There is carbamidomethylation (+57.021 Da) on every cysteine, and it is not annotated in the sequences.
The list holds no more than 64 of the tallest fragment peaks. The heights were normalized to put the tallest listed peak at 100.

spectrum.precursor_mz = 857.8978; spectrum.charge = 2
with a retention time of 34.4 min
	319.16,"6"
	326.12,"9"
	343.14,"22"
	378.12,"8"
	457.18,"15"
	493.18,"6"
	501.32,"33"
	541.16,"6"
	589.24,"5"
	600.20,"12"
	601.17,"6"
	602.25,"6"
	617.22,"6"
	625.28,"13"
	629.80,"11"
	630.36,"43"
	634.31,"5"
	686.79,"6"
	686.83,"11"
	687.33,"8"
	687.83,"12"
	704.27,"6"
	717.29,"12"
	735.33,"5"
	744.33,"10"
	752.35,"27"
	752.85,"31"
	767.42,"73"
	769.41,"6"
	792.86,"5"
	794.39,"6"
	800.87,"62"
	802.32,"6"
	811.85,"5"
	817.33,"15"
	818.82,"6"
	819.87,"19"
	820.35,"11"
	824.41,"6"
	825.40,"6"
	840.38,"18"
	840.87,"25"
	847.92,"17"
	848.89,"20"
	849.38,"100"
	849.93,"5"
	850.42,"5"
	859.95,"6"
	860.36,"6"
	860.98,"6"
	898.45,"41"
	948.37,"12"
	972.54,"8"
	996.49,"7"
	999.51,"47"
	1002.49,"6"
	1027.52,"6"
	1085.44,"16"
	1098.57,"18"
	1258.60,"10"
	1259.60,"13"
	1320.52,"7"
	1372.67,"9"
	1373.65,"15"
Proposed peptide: NPMNCVTMHEAGVVR (prob. 99%)
Modifications: only the fixed ones | Formula: C69H115N23O22S3 | Calculated monoisotopic mass: 1713.7749 Da | Share of listed intensity explained: 67% | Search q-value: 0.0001 | Precursor neutral mass: 1713.781 Da | Residues whose order the peaks leave open: A11-R15
Peak labels:
* 326.12 = b3-NH3+
* 343.14 = b3+
* 457.18 = b4+
* 501.32 = y5+
* 600.20 = b5-NH3+
* 602.25 = int PMNCV
* 617.22 = b5+
* 629.80 = y11++
* 630.36 = y6+
* 686.83 = y12++
* 752.35 = y13++
* 752.85 = y13++ 13C
* 767.42 = y7+
* 800.87 = y14++
* 817.33 = b7+
* 848.89 = prec-H2O++
* 849.38 = prec-NH3++
* 898.45 = y8+
* 948.37 = b8+
* 999.51 = y9+
* 1085.44 = b9+
* 1098.57 = y10+
* 1258.60 = y11+
* 1259.60 = y11+ 13C
* 1372.67 = y12+

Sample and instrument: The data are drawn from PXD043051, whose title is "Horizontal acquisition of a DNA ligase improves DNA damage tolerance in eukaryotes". Sample species: Adineta vaga. Experimental condition: material: whole animal soluble protein extract. Protein cleavage by trypsin. Analysis was carried out on timsTOF Pro.